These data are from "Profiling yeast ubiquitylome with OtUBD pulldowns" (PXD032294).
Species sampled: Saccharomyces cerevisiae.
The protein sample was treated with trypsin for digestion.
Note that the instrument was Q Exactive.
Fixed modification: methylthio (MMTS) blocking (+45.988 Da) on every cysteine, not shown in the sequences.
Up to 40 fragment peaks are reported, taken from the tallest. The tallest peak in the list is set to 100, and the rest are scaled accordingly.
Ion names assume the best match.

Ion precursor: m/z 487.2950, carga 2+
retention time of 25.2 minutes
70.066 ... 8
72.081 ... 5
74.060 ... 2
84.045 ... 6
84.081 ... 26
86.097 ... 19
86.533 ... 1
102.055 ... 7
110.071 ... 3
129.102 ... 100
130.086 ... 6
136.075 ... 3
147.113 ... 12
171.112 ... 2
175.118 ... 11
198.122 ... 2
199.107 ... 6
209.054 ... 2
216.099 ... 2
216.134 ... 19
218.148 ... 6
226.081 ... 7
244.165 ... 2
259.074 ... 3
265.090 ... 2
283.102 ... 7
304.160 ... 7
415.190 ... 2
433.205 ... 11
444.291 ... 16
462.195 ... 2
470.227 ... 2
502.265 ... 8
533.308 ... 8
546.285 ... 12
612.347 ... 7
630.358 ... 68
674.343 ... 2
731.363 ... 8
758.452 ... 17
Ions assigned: immonium P at 70.066 | immonium K-NH3 at 84.081 | y1-H2O at 129.102 | y1-NH3 at 130.086 | y1 at 147.113 | b2-H2O at 198.122 | b2-NH3 at 199.107 | b2 at 216.134 | y2 at 218.148 | y5 at 533.308 | y6 at 630.358 | y7 at 758.452
Assignment: SKKPPAFAK, near certain, 99%
Modified residues: none
Chemical formula: C46H76N12O11
Mass error: -0.2 ppm
Explained intensity: 63%
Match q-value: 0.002
Protein match: Eukaryotic peptide chain release factor GTP-binding subunit (SUP35, P05453)